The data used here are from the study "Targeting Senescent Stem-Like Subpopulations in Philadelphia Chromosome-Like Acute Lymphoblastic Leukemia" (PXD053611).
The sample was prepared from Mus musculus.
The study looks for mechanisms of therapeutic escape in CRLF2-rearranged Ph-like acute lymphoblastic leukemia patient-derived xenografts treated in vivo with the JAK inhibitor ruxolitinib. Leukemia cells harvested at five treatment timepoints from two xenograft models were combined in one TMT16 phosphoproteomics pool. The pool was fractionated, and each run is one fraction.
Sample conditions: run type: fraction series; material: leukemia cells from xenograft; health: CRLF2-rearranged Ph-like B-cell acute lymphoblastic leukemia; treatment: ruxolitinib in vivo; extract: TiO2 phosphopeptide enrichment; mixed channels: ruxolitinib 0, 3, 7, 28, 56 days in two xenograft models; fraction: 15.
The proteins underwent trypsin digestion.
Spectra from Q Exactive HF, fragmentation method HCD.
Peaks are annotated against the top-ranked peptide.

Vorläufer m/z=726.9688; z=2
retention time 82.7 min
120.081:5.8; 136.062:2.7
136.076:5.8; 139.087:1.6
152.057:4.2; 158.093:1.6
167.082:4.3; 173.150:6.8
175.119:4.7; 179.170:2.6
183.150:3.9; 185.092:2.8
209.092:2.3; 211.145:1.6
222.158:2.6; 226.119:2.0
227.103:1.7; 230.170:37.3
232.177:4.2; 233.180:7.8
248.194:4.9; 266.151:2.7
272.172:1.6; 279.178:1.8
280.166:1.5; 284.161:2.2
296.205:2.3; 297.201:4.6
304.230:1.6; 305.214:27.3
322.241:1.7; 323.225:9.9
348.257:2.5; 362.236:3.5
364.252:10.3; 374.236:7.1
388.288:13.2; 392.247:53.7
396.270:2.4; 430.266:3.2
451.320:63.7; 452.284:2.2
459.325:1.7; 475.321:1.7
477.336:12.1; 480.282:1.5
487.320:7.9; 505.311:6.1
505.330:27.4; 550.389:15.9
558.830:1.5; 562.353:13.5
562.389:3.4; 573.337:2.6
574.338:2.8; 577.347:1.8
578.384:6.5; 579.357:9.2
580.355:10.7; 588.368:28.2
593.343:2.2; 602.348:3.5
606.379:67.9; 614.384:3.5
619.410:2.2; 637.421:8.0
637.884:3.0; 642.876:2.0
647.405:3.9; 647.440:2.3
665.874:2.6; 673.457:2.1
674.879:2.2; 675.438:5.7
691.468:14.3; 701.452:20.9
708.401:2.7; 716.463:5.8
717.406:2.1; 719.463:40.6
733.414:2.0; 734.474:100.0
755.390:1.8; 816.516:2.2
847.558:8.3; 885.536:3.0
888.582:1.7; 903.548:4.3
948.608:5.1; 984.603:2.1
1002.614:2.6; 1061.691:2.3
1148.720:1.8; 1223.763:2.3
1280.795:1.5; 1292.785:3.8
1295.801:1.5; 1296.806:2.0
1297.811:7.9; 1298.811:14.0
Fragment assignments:
m/z 451.320: y1
m/z 550.389: y2
m/z 637.421: y3
m/z 734.474: y4
m/z 847.558: y5
m/z 948.608: y6
m/z 1061.691: y7
m/z 392.247: b1
m/z 505.330: b2
m/z 606.379: b3
m/z 719.463: b4
m/z 816.516: b5
m/z 903.548: b6
m/z 1002.614: b7
m/z 619.410: y3-H2O
m/z 716.463: y4-H2O
m/z 487.320: b2-H2O
m/z 588.368: b3-H2O
m/z 701.452: b4-H2O
m/z 885.536: b6-H2O
m/z 984.603: b7-H2O
m/z 364.252: a1
m/z 477.336: a2
m/z 578.384: a3
m/z 691.468: a4
m/z 167.082: internal-PS-H2O
m/z 183.150: internal-LP-CO
m/z 185.092: internal-PS
m/z 211.145: internal-LP
m/z 266.151: internal-PSV-H2O
m/z 284.161: internal-PSV
m/z 305.214: intact tag
Plausible peptides: {"(tmtpro)-SITLPSVK(tmtpro)": "confident"}
Modifications: a TMTpro tag on the N-terminus and a TMTpro tag on K8
Precursor mass error: +1.5 ppm
Intensity explained: 66%
Backbone bonds with an ion: 7 of 7
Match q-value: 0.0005
Source protein: Sialoadhesin (Siglec1, Q62230)
Protein positions: 1129-1136